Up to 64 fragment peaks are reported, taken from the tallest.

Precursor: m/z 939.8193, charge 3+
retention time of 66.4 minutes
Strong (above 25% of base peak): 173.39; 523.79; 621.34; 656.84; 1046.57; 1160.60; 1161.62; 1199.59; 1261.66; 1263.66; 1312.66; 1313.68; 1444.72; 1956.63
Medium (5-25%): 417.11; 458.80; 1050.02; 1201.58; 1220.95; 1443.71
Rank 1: LRELVDEDTAGIMLTNPNTLGLFER
How sure: 90%
Monoisotopic mass: 2816.4378 Da
Error: -0.6 ppm
Cleavages seen: 7 of 24
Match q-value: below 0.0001
Protein match: glycine dehydrogenase (aminomethyl-transferring) (gcvPB, A0A0D8FXH1)
Protein positions: 218-242
Organism: Ferrimicrobium acidiphilum
Order not shown by the fragments: L1-G11, P17-L20, G21-R25
Marked peaks: y5 (621.34), y9 (1046.57), y9++ (523.79), y10 (1160.60), y11 (1261.66), b11 (1199.59), b12 (1312.66), b12++ (656.84), b13 (1443.71), b13 iso1 (1444.72)

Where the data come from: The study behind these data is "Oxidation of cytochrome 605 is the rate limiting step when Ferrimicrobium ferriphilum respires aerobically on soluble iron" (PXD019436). The specimen is from Ferrimicrobium acidiphilum DSM 19497. Sample details: run type: fraction series; strain: DSM 19497; material: cells; fraction: basic reverse phase fraction 01. The protease here was trypsin. The measurements used Orbitrap Fusion as the mass spectrometer and HCD for fragmentation.